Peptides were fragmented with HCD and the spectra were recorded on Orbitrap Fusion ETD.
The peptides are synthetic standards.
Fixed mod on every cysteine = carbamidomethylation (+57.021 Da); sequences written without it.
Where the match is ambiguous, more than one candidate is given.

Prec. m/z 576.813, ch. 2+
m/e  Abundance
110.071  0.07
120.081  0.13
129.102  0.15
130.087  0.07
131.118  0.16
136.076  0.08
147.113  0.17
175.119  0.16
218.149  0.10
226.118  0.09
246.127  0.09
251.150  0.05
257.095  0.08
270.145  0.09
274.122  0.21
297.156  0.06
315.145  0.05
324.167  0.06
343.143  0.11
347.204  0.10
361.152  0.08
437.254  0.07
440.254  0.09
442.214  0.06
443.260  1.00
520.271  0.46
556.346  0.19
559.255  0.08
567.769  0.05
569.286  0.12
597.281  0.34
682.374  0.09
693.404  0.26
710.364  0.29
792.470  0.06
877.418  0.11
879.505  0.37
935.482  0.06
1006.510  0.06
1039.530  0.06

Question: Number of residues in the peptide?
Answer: Number of residues: 10.

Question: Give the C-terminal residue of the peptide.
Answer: K, lysine.

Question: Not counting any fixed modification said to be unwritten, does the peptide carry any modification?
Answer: No, there is none to report.

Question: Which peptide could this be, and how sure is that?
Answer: {"LCSVHIPQAK": "very strong, 99%"}

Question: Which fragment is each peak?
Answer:
147.113: y1
218.149: y2
443.260: y4
556.346: y5
693.404: y6
347.204: y6^2
792.470: y7
879.505: y8
440.254: y8^2
1039.530: y9
520.271: y9^2
274.122: b2
361.152: b3
597.281: b5
710.364: b6
935.482: b8
1006.510: b9
129.102: y1-18
130.087: y1-17
343.143: b3-18
442.214: b4-18
246.127: a2
569.286: a5
682.374: a6
226.118: int(PQ)
251.150: int(HI)
297.156: int(PQA)
324.167: int(SVH)
437.254: int(SVHI)
110.071: Imm-H

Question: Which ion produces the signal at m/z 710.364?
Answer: The peak at m/z 710.364 belongs to b6, i.e. the first 6 residues (LCSVHI), charge 1+.